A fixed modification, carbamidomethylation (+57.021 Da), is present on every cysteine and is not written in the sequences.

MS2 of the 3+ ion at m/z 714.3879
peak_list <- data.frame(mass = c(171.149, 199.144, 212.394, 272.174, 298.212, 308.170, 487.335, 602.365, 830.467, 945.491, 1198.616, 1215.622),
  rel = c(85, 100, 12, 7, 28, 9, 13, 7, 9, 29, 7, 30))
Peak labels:
* 171.149 = a_2
* 199.144 = b_2
* 298.212 = b_3
* 487.335 = y_4
* 602.365 = y_5
* 830.467 = y_7
* 945.491 = y_8
* 1198.616 = y_11-NH3
* 1215.622 = y_11
Rank 1: VVVVATDELGNVDLDDLRAK
ID confidence: fairly high
Modifications: none; Formula: C92H157N25O33; Theoretical neutral mass: 2140.1376 Da; Error: +2.0 ppm; Share of listed intensity explained: 92%; Bonds covered: 7 of 19; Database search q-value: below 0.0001; Neutral mass: 2140.142 Da; Order taken from the database: V4-L9, G10-V12, L14-D15, L17-K20

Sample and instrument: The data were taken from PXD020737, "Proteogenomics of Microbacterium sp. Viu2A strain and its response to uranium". The sample was taken from Microbacterium sp. Proteins separated briefly by SDS-PAGE, excised as polyacrylamide bands, trypsin-digested; peptides analysed by nanoLC-MS/MS on a Q Exactive HF with a 180-min gradient. The sample: strain: Viu2A. The sample was digested using trypsin. Instrument | Q Exactive HF.